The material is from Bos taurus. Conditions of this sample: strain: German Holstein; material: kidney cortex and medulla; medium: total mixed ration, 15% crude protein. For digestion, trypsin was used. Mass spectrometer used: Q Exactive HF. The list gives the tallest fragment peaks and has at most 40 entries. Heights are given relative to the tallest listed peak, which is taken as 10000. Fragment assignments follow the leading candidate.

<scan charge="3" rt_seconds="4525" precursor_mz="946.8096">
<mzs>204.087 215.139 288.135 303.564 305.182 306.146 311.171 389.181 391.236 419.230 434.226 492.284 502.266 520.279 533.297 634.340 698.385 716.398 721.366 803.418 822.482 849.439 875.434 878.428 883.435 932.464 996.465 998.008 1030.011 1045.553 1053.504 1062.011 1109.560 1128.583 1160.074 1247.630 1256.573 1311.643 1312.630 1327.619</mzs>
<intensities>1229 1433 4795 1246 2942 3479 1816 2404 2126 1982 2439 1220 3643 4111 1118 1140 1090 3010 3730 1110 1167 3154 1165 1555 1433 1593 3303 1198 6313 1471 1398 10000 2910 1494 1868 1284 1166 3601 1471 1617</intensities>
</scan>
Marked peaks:
215.139	internal IT
288.135	b3-H2O
305.182	y3
306.146	b3
311.171	internal VPGG
391.236	a4
419.230	b4
434.226	y4
492.284	a5
502.266	b5-H2O
520.279	b5
533.297	y5
634.340	y6
698.385	b7-H2O
716.398	b7
721.366	y7
849.439	y8
878.428	y16²⁺
932.464	y9-CH4SO
996.465	y9
1030.011	y21-CH4SO²⁺
1045.553	y10-CH4SO
1053.504	y21-NH3²⁺
1062.011	y21²⁺
1109.560	y10
1160.074	y23²⁺
1256.573	y11
1327.619	y12
ID: ASFITPVPGGVGPMTVAM[Oxidation]LM[Oxidation]QSTVESAK (confidence 75%) or ASFITPVPGGVGPM[Oxidation]TVAMLM[Oxidation]QSTVESAK (confidence 25%)
Measured neutral mass: 2837.407 Da